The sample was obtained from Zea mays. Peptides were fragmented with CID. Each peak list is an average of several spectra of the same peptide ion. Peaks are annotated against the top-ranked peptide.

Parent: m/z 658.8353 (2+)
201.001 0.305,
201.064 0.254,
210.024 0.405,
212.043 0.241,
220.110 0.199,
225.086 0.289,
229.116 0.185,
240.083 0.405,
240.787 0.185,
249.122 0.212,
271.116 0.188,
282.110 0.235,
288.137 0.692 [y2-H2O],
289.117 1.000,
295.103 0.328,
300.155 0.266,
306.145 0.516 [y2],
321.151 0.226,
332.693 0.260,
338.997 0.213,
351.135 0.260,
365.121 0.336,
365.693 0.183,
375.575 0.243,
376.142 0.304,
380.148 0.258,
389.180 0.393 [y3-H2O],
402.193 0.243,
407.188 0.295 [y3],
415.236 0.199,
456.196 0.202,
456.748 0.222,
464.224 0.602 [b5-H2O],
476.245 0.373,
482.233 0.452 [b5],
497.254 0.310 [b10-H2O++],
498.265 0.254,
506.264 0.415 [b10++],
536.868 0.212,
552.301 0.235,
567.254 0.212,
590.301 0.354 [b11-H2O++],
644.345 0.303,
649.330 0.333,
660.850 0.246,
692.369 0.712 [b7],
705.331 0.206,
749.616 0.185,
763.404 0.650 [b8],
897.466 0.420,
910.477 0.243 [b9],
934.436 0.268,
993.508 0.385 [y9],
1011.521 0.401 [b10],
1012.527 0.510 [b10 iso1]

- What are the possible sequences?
  HSVASPIAFTWT [confident]

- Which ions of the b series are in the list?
  b5, b7, b8, b9 and b10.

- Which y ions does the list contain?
  y2, y3 and y9.